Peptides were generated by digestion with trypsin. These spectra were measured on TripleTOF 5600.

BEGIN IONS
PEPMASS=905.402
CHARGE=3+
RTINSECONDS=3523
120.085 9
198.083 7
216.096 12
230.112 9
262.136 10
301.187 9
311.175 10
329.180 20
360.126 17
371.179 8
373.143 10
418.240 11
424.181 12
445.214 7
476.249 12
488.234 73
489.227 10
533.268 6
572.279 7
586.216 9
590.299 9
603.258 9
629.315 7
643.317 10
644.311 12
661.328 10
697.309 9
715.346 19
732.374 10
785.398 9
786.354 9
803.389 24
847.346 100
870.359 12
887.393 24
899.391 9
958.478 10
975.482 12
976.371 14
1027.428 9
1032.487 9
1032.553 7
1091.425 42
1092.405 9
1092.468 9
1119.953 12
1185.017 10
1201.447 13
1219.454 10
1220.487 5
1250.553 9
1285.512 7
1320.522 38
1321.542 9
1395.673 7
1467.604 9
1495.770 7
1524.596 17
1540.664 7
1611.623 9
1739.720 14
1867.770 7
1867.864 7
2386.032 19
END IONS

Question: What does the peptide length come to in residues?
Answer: Its length is 27 residues.

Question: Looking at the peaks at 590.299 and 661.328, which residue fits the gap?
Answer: The spacing comes out at 71.029. That corresponds to alanine (A), residue mass 71.037.

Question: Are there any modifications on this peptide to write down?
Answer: Yes. Present: oxidation on M22.

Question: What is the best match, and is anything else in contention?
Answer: NTIFGGAAATAGASGFTQDEPM[Oxidation]DPEDK
Assignment confidence: secure

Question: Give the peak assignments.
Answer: {"198.083": "b(2)-18", "216.096": "b(2)", "230.112": "TQ internal", "262.136": "y(2)", "301.187": "a(3)", "311.175": "b(3)-18", "329.180": "b(3)", "424.181": "y(7)^2", "476.249": "b(4)", "488.234": "y(4)", "533.268": "b(5)", "572.279": "b(6)-18", "586.216": "PM[Oxidation]DPE internal", "590.299": "b(6)", "603.258": "y(5)", "643.317": "b(7)-18", "644.311": "b(7)-17", "661.328": "b(7)", "715.346": "b(8)-17", "732.374": "b(8)", "785.398": "b(9)-18", "803.389": "b(9)", "847.346": "y(7)", "870.359": "y(16)^2", "899.391": "p-18^3", "958.478": "b(11)-17", "975.482": "b(11)", "1027.428": "y(20)^2", "1091.425": "y(9)", "1185.017": "y(24)-17^2", "1201.447": "y(10)-18", "1219.454": "y(10)", "1320.522": "y(11)", "1467.604": "y(12)", "1524.596": "y(13)", "1611.623": "y(14)", "1739.720": "y(16)", "1867.864": "b(20)", "2386.032": "y(24)"}

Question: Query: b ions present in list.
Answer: b2, b3, b4, b5, b6, b7, b8, b9, b11 and b20.